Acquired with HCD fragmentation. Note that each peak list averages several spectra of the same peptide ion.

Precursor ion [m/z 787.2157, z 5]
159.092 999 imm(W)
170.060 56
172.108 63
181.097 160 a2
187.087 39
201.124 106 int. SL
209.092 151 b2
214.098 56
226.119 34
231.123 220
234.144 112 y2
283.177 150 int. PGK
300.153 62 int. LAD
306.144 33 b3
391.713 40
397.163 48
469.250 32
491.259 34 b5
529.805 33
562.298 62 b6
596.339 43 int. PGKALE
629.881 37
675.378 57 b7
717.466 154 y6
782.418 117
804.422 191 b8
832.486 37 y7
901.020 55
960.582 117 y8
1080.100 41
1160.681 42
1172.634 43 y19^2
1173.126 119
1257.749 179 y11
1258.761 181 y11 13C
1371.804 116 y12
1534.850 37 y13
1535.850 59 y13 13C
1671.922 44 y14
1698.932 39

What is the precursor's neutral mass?
3931.042 Da, i.e. (m/z − 1.00728) × 5.

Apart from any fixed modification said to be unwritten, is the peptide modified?
Yes, the peptide has cyclisation to pyroglutamate on Q1.

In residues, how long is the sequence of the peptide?
It has 33 residues.

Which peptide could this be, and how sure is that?
Q(pyro)PPGKALEWLADIWWDDKKHYNPSLKDRLTISK (0.99)

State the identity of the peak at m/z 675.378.
m/z 675.378 is b7: the first 7 residues (QPPGKAL), charge 1+.

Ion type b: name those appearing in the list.
b2, b3, b5, b6, b7 and b8.

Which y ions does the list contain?
y2, y6, y7, y8, y11, y12, y13, y14 and y19.